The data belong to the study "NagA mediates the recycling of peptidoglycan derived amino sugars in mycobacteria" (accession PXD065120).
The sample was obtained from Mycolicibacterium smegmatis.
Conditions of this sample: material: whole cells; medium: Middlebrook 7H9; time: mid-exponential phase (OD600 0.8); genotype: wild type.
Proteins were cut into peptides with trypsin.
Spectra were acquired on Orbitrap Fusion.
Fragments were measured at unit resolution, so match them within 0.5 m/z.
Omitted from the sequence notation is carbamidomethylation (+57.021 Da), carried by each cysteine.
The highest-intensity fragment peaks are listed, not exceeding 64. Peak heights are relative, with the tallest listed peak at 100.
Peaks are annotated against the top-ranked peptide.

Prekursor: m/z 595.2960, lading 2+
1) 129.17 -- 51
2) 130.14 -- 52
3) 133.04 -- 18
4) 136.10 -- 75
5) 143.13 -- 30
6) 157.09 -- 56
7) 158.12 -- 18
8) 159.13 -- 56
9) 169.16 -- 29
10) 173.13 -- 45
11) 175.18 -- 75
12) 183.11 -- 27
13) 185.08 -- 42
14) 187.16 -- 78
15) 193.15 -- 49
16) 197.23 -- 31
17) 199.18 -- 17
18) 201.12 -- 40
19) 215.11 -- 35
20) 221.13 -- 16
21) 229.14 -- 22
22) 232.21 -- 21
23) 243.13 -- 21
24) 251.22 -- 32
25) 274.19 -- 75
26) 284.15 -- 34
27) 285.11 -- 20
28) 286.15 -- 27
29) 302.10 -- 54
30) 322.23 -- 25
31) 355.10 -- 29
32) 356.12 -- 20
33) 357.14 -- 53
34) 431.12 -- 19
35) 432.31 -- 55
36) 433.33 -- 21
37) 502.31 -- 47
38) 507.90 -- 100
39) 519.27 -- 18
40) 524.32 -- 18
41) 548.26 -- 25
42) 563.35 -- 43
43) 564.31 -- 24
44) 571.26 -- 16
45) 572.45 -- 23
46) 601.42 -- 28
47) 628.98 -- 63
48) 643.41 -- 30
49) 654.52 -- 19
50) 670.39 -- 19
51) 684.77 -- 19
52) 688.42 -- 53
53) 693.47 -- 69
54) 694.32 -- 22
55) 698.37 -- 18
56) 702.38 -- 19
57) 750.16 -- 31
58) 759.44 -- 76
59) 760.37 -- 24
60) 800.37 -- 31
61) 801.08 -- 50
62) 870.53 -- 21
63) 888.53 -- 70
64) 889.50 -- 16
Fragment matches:
y7	759.44
y1	175.18
a2	274.19
y8	888.53
W immonium	159.13
b2	302.10
y6	688.42
y4	502.31
b2-18	284.15
y5	601.42
y7 13C	760.37
y8-18	870.53
y6-18 or b6-18	670.39
b3	431.12
y8 13C	889.50
b5-18	571.26
Possible identities:
1. DWEASVVLDR, secure
Formula: C52H80N14O18; Calculated monoisotopic mass: 1188.5775 Da; Mass error: -0.0 ppm; Bonds covered: 6 of 9; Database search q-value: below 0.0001; Measured neutral mass: 1188.577 Da